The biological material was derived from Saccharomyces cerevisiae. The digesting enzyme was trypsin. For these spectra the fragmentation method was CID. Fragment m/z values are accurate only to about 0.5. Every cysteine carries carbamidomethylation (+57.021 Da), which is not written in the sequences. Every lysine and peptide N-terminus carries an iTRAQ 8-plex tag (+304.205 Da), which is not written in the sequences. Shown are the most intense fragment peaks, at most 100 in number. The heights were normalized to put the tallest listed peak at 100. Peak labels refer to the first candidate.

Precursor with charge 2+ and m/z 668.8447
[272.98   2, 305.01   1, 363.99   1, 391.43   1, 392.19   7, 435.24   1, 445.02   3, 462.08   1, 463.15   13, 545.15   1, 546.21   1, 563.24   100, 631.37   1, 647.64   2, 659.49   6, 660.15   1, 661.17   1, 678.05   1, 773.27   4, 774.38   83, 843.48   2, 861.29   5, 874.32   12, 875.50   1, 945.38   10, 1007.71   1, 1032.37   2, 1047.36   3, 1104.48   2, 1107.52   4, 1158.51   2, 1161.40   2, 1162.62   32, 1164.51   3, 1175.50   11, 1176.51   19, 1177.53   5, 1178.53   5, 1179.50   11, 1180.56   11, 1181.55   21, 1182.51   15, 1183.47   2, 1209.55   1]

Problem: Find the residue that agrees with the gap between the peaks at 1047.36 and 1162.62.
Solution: Gap 115.26: aspartate (D), residue mass 115.03.

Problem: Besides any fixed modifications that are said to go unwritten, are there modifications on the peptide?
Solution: No, nothing to report.

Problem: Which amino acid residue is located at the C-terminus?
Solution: The residue is arginine (R).

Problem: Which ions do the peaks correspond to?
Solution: {"563.24": "y4", "874.32": "y7", "945.38": "y8", "392.19": "b1", "463.15": "b2", "659.49": "b4", "774.38": "b5", "861.29": "b6", "1047.36": "b7", "1162.62": "b8", "445.02": "b2-H2O", "875.50": "y7 M+1"}

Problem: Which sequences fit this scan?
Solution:
* SAPVDSWDR	0.99

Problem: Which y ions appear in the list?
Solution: y4, y7 and y8.